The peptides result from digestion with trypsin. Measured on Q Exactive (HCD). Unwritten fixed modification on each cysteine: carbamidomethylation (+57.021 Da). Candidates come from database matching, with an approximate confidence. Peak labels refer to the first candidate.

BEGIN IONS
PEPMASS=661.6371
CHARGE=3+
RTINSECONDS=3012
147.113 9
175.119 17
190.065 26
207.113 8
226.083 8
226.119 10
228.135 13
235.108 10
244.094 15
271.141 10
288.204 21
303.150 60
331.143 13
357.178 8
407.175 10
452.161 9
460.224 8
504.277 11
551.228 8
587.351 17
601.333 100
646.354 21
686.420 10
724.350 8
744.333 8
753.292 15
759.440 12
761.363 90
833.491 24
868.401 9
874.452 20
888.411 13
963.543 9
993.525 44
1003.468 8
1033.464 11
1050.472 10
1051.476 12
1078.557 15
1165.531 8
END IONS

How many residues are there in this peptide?
17 residues long.

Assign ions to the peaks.
y1 +R 175.12; y2 +L 288.20; y4 +SE 504.28; y5 +P 601.33; y6 +C 761.36; y7 +I 874.45; b2 +YA 235.11; b4 +GC 452.16; b5 +V 551.23; b7 +SD 753.29; y6-NH3 744.33; a2 207.11; internal NE-H2O 226.08; internal IN 228.14; internal NE 244.09; internal INE 357.18

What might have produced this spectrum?
YAGCVSDINEICPSELR (confident, 99%)